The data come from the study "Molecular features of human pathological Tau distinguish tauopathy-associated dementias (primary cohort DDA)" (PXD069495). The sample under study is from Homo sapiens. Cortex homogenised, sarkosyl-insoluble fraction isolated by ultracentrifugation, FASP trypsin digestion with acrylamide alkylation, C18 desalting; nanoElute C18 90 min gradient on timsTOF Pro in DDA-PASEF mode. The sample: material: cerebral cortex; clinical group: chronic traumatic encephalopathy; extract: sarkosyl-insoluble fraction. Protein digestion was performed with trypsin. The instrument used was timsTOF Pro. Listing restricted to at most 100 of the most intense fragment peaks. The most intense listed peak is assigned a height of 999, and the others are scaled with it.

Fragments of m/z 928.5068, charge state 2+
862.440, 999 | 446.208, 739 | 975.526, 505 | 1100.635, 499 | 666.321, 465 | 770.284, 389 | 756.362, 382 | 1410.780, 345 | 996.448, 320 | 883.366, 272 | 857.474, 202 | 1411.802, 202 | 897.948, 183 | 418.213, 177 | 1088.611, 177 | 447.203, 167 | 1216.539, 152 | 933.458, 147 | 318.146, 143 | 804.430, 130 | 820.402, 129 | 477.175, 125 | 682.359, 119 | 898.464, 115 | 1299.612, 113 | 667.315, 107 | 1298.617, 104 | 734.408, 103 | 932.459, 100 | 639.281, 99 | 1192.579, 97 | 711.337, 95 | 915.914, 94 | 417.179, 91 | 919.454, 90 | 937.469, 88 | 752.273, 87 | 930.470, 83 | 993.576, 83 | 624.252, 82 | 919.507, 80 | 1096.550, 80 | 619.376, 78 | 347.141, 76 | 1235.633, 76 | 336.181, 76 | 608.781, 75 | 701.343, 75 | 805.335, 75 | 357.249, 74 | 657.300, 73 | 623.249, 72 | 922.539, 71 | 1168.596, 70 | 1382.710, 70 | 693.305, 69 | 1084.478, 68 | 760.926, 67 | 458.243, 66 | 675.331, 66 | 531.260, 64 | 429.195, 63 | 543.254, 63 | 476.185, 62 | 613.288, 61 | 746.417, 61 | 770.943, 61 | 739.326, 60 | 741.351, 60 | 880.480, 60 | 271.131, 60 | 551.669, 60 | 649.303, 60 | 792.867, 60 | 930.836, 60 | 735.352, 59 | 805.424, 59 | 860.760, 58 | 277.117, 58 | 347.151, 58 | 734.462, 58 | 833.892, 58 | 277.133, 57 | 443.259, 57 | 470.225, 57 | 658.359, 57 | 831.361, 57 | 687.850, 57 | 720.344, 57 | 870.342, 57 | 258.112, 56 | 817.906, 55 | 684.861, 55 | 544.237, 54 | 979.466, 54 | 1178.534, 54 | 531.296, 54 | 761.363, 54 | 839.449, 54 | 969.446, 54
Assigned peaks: 357.249: y3; 619.376: y5; 734.408: y6; 1100.635: y10; 1410.780: y13; 318.146: b3; 446.208: b4; 543.254: b5; 657.300: b6; 756.362: b7; 760.926: y14-H2O 2+; 639.281: b6-H2O; 919.507: p-H2O 2+
Peptide call: GPYQPNVPVGIDYVIPK [0.99]
Molecular formula: C88H134N20O24
Theoretical neutral mass: 1854.9880 Da
Precursor mass error: +6.0 ppm
Matched intensity: 22%
Cleavages seen: 8 of 16
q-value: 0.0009
Protein: Matrin-3 (MATR3, P43243)
Position in protein: 782-798
Organism: Homo sapiens
Precursor neutral mass: 1854.999 Da
Termini: one end was not made by the enzyme